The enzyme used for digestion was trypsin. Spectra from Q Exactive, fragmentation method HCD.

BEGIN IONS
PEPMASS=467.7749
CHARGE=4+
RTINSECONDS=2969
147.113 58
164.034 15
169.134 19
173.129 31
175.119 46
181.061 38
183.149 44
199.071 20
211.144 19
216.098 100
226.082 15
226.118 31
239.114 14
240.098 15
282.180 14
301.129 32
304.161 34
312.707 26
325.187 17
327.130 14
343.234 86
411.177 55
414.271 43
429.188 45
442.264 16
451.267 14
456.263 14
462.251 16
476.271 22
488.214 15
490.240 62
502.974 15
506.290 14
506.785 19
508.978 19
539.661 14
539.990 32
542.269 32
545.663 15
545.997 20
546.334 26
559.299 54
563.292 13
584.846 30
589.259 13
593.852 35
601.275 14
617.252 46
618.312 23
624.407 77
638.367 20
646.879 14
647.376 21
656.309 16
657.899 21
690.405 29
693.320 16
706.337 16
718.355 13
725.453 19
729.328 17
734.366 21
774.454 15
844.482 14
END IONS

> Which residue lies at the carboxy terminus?
K, that is, lysine.

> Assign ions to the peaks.
* 147.113 = y(1)
* 199.071 = b(2)-NH3
* 216.098 = b(2)
* 282.180 = internal-PIA
* 312.707 = y(6)++
* 325.187 = internal-PQV
* 327.130 = b(3)-NH3
* 343.234 = y(3)
* 414.271 = y(4)
* 508.978 = y(14)+++
* 563.292 = internal-PQVHT
* 584.846 = y(11)-H2O++
* 593.852 = y(11)++
* 624.407 = y(6)
* 657.899 = y(12)++
* 725.453 = y(7)

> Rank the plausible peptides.
SQQPLKPQVHTPIAPVK, probability 99%

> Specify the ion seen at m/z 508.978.
The peak at m/z 508.978 belongs to y(14)+++, i.e. the last 14 residues (PLKPQVHTPIAPVK), charge 3+.